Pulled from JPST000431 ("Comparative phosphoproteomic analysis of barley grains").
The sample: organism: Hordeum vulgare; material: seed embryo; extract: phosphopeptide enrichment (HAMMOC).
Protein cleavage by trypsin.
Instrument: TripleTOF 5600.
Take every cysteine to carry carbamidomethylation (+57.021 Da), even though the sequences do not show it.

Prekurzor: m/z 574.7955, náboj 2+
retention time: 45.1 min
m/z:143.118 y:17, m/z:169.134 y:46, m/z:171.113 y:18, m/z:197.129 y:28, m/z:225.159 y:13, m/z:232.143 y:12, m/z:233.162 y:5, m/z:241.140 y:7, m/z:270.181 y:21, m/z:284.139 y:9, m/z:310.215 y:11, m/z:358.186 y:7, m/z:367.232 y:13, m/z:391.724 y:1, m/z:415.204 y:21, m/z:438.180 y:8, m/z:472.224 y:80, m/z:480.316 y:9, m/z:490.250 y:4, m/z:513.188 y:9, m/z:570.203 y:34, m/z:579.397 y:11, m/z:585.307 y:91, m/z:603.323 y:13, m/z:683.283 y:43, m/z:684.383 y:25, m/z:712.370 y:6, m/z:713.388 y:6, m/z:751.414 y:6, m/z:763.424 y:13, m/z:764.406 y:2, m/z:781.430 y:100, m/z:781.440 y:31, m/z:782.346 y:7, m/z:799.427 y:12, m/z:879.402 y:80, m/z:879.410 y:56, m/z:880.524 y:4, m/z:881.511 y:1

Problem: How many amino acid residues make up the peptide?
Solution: It contains 12 residues.

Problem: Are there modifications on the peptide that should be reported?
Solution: Yes. Present: phosphorylation on S10.

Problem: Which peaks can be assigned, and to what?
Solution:
mz,ion
781.430,y9-H3PO4+
585.307,y7-H3PO4+
472.224,y6-H3PO4+
879.410,y9+
169.134,internal VP-CO
683.283,y7+
570.203,y6+
197.129,internal VP
684.383,y8-H3PO4+
415.204,y5-H3PO4+
270.181,b3+
171.113,b2+
143.118,a2+
367.232,b4+
232.143,y2+
579.397,b6+
310.215,internal LVP
513.188,y5+
782.346,y8+
358.186,y4-H3PO4+

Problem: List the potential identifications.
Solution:
  GLVPVLGGGS(ph)GR (confident, 99%)

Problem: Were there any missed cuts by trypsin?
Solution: No missed cleavages.

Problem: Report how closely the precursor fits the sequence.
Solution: The m/z should be 574.7948 in theory, so the error is +1.2 ppm.